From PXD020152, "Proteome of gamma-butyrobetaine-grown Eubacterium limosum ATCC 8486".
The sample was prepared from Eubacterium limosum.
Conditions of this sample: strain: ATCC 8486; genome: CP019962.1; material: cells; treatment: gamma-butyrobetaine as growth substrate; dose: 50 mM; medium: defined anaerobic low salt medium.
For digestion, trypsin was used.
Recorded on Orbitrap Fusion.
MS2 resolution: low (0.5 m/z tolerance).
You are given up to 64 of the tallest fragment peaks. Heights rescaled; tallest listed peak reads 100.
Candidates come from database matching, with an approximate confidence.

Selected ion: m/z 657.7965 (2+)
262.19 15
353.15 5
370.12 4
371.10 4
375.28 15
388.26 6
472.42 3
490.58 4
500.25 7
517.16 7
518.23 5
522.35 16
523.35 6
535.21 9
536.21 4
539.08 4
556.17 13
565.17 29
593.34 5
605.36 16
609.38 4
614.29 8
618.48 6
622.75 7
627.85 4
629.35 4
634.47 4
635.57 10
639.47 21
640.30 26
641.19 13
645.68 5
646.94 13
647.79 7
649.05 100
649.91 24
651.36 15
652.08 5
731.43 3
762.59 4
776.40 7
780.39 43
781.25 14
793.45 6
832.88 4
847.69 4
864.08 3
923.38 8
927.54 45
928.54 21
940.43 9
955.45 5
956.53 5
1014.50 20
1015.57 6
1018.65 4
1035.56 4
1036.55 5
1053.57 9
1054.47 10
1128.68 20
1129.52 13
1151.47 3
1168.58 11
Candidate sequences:
  ADNSFEEFLDK | 99%
Formula: C58H83N13O22
Mass error: +0.7 ppm
Matched intensity: 60%
Bonds covered: 9 of 10
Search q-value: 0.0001
Observed mass: 1313.578 Da
What each peak is: 262.19 [y2+]; 370.12 [b4-H2O+]; 375.28 [y3+]; 388.26 [b4+]; 517.16 [b5-H2O+]; 522.35 [y4+]; 523.35 [y4+ isotope]; 535.21 [b5+]; 536.21 [b5+ isotope]; 649.05 [precursor-H2O++]; 651.36 [y5+]; 776.40 [b7-NH3+]; 780.39 [y6+]; 781.25 [y6+ isotope]; 793.45 [b7+]; 923.38 [b8-NH3+]; 927.54 [y7+]; 928.54 [y7+ isotope]; 940.43 [b8+]; 1014.50 [y8+]; 1015.57 [y8+ isotope]; 1035.56 [b9-H2O+]; 1036.55 [b9-NH3+]; 1053.57 [b9+]; 1128.68 [y9+]; 1129.52 [y9+ isotope]; 1151.47 [b10-NH3+]; 1168.58 [b10+]